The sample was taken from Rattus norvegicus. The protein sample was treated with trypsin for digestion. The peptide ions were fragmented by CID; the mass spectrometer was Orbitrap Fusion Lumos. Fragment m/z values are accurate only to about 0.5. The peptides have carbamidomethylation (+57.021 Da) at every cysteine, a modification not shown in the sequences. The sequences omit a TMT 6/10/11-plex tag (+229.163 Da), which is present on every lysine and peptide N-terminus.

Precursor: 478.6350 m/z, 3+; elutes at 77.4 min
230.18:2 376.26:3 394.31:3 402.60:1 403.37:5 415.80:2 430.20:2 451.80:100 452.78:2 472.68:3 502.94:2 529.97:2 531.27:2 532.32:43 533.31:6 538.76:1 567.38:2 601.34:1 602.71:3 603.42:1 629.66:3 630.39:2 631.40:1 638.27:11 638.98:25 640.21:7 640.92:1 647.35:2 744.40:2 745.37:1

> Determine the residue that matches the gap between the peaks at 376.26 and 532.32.
The gap is 156.06, which matches arginine (R), residue mass 156.10.

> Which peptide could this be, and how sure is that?
RSGTATVRK (prob. 95%)

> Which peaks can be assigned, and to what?
m/z 376.26: y1
m/z 451.80: b7²⁺
m/z 532.32: y2
m/z 533.31: y2 isotope

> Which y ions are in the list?
y1 and y2.

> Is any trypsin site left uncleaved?
2 in total, after R1 and R8.

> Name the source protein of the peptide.
non-specific serine/threonine protein kinase (Stk26, A0A8I5ZV99), residues 162 to 170.